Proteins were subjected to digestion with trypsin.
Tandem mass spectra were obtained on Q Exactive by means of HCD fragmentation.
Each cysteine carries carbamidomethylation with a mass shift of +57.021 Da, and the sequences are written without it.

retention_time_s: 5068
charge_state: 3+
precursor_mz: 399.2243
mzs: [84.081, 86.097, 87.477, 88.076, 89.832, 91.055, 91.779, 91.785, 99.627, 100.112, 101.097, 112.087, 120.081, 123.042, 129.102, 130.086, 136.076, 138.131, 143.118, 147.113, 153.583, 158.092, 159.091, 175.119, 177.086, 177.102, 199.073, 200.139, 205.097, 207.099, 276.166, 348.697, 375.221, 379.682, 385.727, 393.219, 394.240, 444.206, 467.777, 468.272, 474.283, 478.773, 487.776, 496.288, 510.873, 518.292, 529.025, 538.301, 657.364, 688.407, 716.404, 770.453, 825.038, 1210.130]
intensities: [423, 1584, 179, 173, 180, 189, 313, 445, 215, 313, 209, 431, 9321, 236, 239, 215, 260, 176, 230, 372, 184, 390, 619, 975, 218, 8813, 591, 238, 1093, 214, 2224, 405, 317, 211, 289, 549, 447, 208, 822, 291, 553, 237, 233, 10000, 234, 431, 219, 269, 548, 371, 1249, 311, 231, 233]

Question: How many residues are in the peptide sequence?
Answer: 10 residues in total.

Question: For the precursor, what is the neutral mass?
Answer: M = (m/z − 1.00728) × 3 = 1194.651 Da.

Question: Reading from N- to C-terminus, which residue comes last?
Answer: Arginine, symbol R.

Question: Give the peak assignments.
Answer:
* 175.119 = y1 +R
* 276.166 = y2 +T
* 518.292 = y4 +LE
* 394.240 = y6^2 +IR
* 467.777 = y7^2 +F
* 496.288 = y8^2 +G
* 205.097 = b2 +GF
* 158.092 = y1-NH3
* 657.364 = y5-NH3
* 770.453 = y6-NH3
* 385.727 = y6-NH3^2
* 487.776 = y8-NH3^2
* 177.102 = a2
* 393.219 = parent-H2O^3
* 474.283 = internal-GFIR
* 86.097 = immonium L/I
* 112.087 = immonium R-NH3
* 120.081 = immonium F

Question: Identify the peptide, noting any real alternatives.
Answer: GFGFIRLETR (confidence 0.99)

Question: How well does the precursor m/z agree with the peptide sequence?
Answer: Theoretical m/z = 399.2243, thus error = +0.1 ppm.

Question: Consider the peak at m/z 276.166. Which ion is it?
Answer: Ion: y2. m/z: 276.166. Corresponds to the last 2 residues (TR), charge 1+.

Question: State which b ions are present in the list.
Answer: b2.

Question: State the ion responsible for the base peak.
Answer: The peak at m/z 496.288 belongs to y8^2, i.e. the last 8 residues (GFIRLETR), charge 2+.